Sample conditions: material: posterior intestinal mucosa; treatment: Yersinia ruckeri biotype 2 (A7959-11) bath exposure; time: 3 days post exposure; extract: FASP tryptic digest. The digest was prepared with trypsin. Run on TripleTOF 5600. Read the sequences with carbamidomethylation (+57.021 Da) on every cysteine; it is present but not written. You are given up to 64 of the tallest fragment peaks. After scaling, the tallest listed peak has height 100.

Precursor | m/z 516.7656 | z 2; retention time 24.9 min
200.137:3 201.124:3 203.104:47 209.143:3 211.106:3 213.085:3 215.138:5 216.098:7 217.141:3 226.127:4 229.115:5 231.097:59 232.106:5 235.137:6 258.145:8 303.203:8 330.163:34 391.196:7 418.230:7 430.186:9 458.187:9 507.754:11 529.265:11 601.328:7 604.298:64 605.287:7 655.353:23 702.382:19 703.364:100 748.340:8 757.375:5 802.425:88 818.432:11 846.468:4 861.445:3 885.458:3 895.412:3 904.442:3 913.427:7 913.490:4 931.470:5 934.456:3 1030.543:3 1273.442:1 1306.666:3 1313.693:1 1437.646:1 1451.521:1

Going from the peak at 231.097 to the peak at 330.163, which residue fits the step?
Delta = 99.066; match: valine (V) (residue mass 99.068).

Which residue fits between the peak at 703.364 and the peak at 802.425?
Taking the difference yields 99.061, in agreement with valine (V), residue mass 99.068.

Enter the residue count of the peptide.
Residues: 10.

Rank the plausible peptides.
TEVVGEDGVK
Posterior probability: 0.99
Alternative assignments: none in contention

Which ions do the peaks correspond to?
303.20 is y3, 418.23 is y4, 604.30 is y6, 703.36 is y7, 802.43 is y8, 931.47 is y9, 231.10 is b2, 330.16 is b3, 529.27 is y5-18, 213.09 is b2-18, 203.10 is a2, 507.75 is prec-18^2+

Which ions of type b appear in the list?
b2 and b3.

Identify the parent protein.
Complex I assembly factor ACAD9, mitochondrial (acad9, A0A8C7VCN3), residues 236 to 245 (not unique: other genes encoding it, 1).

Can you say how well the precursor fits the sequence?
Against the calculated m/z of 516.7640, the error is +3.0 ppm.